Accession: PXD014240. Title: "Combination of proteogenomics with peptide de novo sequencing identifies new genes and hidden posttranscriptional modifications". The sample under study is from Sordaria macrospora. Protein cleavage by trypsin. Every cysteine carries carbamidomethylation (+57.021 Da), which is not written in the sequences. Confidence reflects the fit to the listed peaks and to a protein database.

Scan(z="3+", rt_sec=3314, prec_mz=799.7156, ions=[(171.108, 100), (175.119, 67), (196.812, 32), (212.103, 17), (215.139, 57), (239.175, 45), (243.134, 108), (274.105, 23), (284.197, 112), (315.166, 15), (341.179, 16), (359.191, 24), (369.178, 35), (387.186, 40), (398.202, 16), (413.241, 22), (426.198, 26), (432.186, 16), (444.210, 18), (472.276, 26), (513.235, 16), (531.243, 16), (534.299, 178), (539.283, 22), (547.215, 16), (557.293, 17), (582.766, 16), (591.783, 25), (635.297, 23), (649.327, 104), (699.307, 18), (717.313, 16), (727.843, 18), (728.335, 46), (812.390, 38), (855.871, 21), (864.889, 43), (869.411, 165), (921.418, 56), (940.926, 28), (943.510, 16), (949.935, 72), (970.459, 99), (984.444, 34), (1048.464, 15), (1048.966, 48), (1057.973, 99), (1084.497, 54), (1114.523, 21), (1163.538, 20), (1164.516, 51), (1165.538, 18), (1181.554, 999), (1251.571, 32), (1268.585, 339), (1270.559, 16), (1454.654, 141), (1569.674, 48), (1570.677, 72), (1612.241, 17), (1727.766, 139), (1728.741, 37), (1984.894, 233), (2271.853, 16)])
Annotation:
y1: 175.119
y5: 534.299
y6: 649.327
y7: 812.390
y8: 869.411
y9: 970.459
y10: 1084.497
y11: 1181.554
y12: 1268.585
y13: 1454.654
y13(2+): 727.843
y16: 1727.766
y19: 1984.894
b3: 284.197
b4: 413.241
b6: 557.293
y11-H2O: 1163.538
y11-NH3(2+): 582.766
y12-NH3: 1251.571
y16-NH3(2+): 855.871
y18-NH3(2+): 940.926
y19-NH3(2+): 984.444
y20-H2O(2+): 1048.464
y20-NH3(2+): 1048.966
b6-H2O: 539.283
internal PN: 212.103
internal IE-CO: 215.139
internal IE: 243.134
internal ESG: 274.105
internal SGLG: 315.166
internal IESG: 387.186
Leading candidate: GLIESGLGTDWSPNTGYDSSGKR
Assignment confidence: 99%
Modifications: none; Elemental formula: C102H157N29O38; Cleavages seen: 14 of 22; Protein: Presequence protease, mitochondrial (SMACR_03968, A0A8S9A362); Protein positions: 351-373; Protein's organism: Sordaria macrospora; Neutral mass: 2396.125 Da